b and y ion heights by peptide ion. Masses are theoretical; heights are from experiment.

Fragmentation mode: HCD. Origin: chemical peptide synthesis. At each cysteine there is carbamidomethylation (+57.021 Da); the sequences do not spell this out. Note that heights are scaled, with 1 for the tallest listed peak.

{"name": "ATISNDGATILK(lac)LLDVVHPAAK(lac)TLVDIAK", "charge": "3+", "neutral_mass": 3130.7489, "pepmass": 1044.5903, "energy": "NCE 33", "MZ": [1198.704, 1335.763, 147.113, 446.261, 173.092, 1434.832, 1201.717, 218.150, 1648.927, 1094.651, 331.234, 1101.651, 1762.011, 1533.900, 938.051, 881.509, 373.208, 286.176, 767.454, 545.329, 1265.746, 668.385, 1151.193, 658.413], "rel": [1.000, 0.412, 0.357, 0.295, 0.233, 0.220, 0.195, 0.192, 0.191, 0.188, 0.187, 0.152, 0.129, 0.128, 0.113, 0.109, 0.098, 0.097, 0.093, 0.086, 0.079, 0.077, 0.076, 0.070], "label": ["y11", "y12", "y1", "y4", "b2", "y13", "y21++", "y2", "y15", "y19++", "y3", "y10", "y16", "y14", "y17++", "y16++", "b4", "b3", "y14++", "y5", "y23++", "y12++", "y20++", "y6"]}

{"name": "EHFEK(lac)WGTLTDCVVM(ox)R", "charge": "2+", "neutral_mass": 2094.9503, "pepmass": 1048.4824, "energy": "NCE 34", "MZ": [267.109, 414.177, 175.119, 743.336, 543.220, 986.437, 929.415, 1009.481, 322.154], "rel": [1.000, 0.615, 0.311, 0.294, 0.231, 0.073, 0.060, 0.052, 0.037], "label": ["b2", "b3", "y1", "b5", "b4", "b7", "b6", "y8", "y2"]}

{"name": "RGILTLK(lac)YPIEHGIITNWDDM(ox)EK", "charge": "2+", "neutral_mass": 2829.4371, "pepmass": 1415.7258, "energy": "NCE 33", "MZ": [1356.789, 1017.609, 854.546, 889.022, 1227.746, 1204.634, 538.218, 423.191, 654.430, 1054.415, 839.324, 996.568, 1147.121, 953.367, 440.298, 1474.663, 1777.037, 653.245], "rel": [1.000, 0.800, 0.538, 0.481, 0.434, 0.404, 0.289, 0.208, 0.207, 0.207, 0.203, 0.193, 0.166, 0.166, 0.144, 0.141, 0.124, 0.118], "label": ["b11", "b8", "b7", "b15++", "b10", "b20++", "y4", "y3", "b6", "y8", "y6", "b17++", "b19++", "y7", "b4", "y12", "b15", "y5"]}

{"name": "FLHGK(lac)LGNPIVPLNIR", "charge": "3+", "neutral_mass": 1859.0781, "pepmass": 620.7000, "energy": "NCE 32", "MZ": [612.383, 711.451, 939.505, 470.256, 306.695, 518.782, 175.119, 825.462, 655.356, 921.588, 768.440, 824.535, 288.203, 398.219, 356.229, 515.330, 402.246, 413.235, 461.298, 455.240, 1149.641, 261.160, 384.724, 575.324, 1036.557, 673.385, 518.319, 1092.652, 731.941, 703.430, 1248.710], "rel": [1.000, 0.495, 0.468, 0.168, 0.168, 0.135, 0.132, 0.120, 0.095, 0.091, 0.069, 0.051, 0.046, 0.045, 0.043, 0.041, 0.039, 0.038, 0.036, 0.031, 0.030, 0.022, 0.016, 0.011, 0.008, 0.006, 0.005, 0.004, 0.002, 0.002, 0.002], "label": ["y5", "y6", "b8", "b8++", "y5++", "b9++", "y1", "b7", "b5", "y8", "b6", "y7", "y2", "b3", "y6++", "y4", "y3", "b7++", "y8++", "b4", "b10", "b2", "b6++", "b10++", "b9", "b12++", "y9++", "y10", "y13++", "y12++", "b11"]}